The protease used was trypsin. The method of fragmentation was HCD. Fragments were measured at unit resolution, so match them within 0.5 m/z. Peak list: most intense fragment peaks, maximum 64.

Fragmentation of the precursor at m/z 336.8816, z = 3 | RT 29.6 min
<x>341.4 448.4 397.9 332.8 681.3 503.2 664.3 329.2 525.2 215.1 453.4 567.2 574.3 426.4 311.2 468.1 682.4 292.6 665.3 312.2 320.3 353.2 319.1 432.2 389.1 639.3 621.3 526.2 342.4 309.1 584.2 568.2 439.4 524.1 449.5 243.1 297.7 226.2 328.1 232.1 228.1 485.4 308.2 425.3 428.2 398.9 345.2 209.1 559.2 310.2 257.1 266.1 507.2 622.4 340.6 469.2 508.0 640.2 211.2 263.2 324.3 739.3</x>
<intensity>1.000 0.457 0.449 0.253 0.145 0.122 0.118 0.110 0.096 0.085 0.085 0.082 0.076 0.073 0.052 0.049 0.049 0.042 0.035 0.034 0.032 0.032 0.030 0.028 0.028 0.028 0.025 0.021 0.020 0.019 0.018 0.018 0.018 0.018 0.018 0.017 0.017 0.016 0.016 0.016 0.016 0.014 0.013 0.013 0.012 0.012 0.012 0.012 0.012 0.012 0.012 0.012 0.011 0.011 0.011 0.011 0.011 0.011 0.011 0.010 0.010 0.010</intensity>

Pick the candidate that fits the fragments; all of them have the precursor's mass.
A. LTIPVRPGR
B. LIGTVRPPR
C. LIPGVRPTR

Select A (LTIPVRPGR).

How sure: confident
Interpreted peaks:
- y6^2+, 341.4
- y8^2+, 448.4
- y7^2+, 397.9
- y6, 681.3
- y3, 329.2
- b2, 215.1
- y6 iso1, 682.4
- y5^2+, 292.6